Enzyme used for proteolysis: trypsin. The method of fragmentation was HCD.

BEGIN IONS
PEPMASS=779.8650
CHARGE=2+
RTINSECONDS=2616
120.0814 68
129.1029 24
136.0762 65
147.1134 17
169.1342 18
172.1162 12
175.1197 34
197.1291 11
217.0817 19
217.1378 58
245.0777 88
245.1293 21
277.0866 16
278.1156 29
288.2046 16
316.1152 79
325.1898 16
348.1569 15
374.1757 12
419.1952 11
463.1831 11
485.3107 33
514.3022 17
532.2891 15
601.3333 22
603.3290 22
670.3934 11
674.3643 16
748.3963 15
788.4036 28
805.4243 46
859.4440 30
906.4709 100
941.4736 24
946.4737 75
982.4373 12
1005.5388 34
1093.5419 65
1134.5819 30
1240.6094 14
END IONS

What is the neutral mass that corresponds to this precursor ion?
1557.715 Da; that is (m/z − 1.00728) times 2.

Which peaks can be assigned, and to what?
175.1197 y1; 288.2046 y2; 514.3022 y4; 601.3333 y5; 748.3963 y6; 805.4243 y7; 906.4709 y8; 1005.5388 y9; 1134.5819 y10; 278.1156 b3; 788.4036 y7-NH3; 277.0866 internal M[Oxidation]E; 120.0814 F immonium; 136.0762 Y immonium

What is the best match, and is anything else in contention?
GGYM[Oxidation]EVTGFSPEIR
Est. probability: 99%

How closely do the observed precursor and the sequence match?
Theory gives m/z 779.8639; the error is then +1.3 ppm.

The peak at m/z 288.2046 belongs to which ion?
m/z 288.2046 is due to y2, that is, the last 2 residues (IR), charge 1+.

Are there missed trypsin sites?
None.

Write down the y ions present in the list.
y1, y2, y4, y5, y6, y7, y8, y9 and y10.